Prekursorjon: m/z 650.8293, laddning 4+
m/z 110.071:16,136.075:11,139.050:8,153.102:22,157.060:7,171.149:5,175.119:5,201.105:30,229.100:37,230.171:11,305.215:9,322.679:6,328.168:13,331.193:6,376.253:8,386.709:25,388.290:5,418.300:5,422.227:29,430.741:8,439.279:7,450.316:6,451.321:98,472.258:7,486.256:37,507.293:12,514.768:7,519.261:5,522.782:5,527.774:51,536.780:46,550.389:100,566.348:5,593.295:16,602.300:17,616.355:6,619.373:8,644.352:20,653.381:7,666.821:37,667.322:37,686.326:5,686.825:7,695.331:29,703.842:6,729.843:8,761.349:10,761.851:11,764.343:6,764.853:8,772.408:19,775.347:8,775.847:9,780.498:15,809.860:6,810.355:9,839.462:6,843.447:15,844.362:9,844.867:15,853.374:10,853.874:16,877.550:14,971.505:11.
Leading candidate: [TMTpro]-AMHQAQTMEGC[Carbamidomethyl]SSPMVVK[TMTpro] - 99%
Modified residues: a TMTpro tag on the N-terminus, carbamidomethylation on C11 and a TMTpro tag on K18
Calculated mass: 2599.2876 Da
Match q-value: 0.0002
Species: Homo sapiens
Observed mass: 2599.288 Da
Assignments: 451.321 -> y(1), 550.389 -> y(2), 780.498 -> y(4), 877.550 -> y(5), 439.279 -> y(5)^2+, 376.253 -> b(1), 507.293 -> b(2), 644.352 -> b(3), 322.679 -> b(3)^2+, 772.408 -> b(4), 386.709 -> b(4)^2+, 843.447 -> b(5), 422.227 -> b(5)^2+, 971.505 -> b(6), 486.256 -> b(6)^2+, 536.780 -> b(7)^2+, 602.300 -> b(8)^2+, 666.821 -> b(9)^2+, 695.331 -> b(10)^2+, 775.347 -> b(11)^2+, 527.774 -> b(7)-18^2+, 593.295 -> b(8)-18^2+, 686.326 -> b(10)-18^2+, 686.825 -> b(10)-17^2+, 809.860 -> b(12)-18^2+, 810.355 -> b(12)-17^2+, 853.374 -> b(13)-18^2+, 853.874 -> b(13)-17^2+, 616.355 -> a(3), 201.105 -> int PM-28, 229.100 -> int PM, 328.168 -> int PMV, 110.071 -> Imm-H, 305.215 -> intact tag, 667.322 -> b(9)^2+ 13C, 775.847 -> b(11)^2+ 13C

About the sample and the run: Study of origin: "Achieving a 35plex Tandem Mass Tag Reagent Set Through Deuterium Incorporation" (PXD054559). Sample organism: Homo sapiens. Proteins were digested with trypsin. Fragmentation method: HCD.